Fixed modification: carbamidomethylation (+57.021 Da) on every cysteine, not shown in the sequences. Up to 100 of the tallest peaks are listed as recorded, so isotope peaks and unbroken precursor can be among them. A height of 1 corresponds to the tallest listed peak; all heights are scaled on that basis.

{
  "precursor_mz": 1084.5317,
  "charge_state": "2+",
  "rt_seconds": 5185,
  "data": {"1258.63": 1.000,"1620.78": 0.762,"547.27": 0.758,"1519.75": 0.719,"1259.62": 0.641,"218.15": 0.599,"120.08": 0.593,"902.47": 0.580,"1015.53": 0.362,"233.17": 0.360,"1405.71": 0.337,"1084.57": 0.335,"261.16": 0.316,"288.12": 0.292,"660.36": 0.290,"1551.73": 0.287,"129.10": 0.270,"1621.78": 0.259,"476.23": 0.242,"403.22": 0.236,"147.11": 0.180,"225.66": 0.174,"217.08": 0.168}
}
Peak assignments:
y1 +K	147.11
y2 +A	218.15
y4 +EE	476.23
y5 +A	547.27
y6 +L	660.36
y8 +NQ	902.47
y9 +L	1015.53
y11 +NE	1258.63
y12 +F	1405.71
y13 +N	1519.75
y14 +T	1620.78
b2 +LF	261.16
y1-H2O	129.10
a2	233.17
internal SE	217.08
internal SEA	288.12
Imm-F	120.08
y11 iso1	1259.62
y14 iso1	1621.78
Candidate peptides:
- LFSEATNFNELNQLAEEAK (prob. 0.99)
Modified residues: none | Elemental formula: C95H146N24O34 | Monoisotopic mass: 2167.0433 Da | Error: +2.5 ppm | Share of listed intensity explained: 89% | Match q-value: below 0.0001 | Precursor neutral mass: 2167.049 Da | Residues whose order the peaks leave open: L1-F2, S3-A5, N9-E10, N12-Q13

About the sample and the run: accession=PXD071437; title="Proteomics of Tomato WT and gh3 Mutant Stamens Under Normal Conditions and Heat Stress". Species: Solanum lycopersicum. Sample conditions: strain: Micro-Tom; material: stamens from 10 mm floral buds. Cleaved with trypsin. The mass spectrometer was Q Exactive.